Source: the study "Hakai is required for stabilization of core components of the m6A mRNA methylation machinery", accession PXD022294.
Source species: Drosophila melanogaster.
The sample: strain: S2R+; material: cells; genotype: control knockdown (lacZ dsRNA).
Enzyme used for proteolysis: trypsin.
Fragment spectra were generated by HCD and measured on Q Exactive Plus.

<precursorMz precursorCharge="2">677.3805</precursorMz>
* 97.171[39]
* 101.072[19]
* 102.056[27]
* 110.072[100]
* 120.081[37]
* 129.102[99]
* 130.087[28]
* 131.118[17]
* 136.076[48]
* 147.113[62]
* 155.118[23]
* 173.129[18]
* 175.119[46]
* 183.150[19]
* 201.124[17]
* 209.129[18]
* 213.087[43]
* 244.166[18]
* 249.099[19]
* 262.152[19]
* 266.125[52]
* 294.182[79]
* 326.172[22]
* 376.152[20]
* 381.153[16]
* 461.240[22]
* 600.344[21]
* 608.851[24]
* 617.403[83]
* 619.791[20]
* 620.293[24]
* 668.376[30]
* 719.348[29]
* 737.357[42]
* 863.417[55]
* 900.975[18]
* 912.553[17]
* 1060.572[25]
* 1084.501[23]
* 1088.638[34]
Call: HQDLKDPLIFK
ID confidence: high
Modifications: none; Elemental formula: C63H100N16O17; Calculated monoisotopic mass: 1352.7452 Da; Precursor error: +0.9 ppm; Intensity explained: 63%; Bond coverage: 6 of 10; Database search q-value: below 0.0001; Source protein: Transcription elongation factor SPT5 (Spt5, Q9V460); Location: 495-505; Order not shown by the fragments: L4-D6, P7-I9
Annotated peaks: 101.072 (imm(Q)), 110.072 (imm(H)), 120.081 (imm(F)), 129.102 (y_1-H2O+), 130.087 (y_1-NH3+), 147.113 (y_1+), 213.087 (int DP), 249.099 (b_2-NH3+), 266.125 (b_2+), 294.182 (y_2+), 326.172 (int DPL), 381.153 (b_3+), 600.344 (y_10-NH3++), 608.851 (y_10++), 617.403 (y_5+), 668.376 (parent-H2O++), 719.348 (b_6-H2O+), 737.357 (b_6+), 1060.572 (b_9+), 1088.638 (y_9+)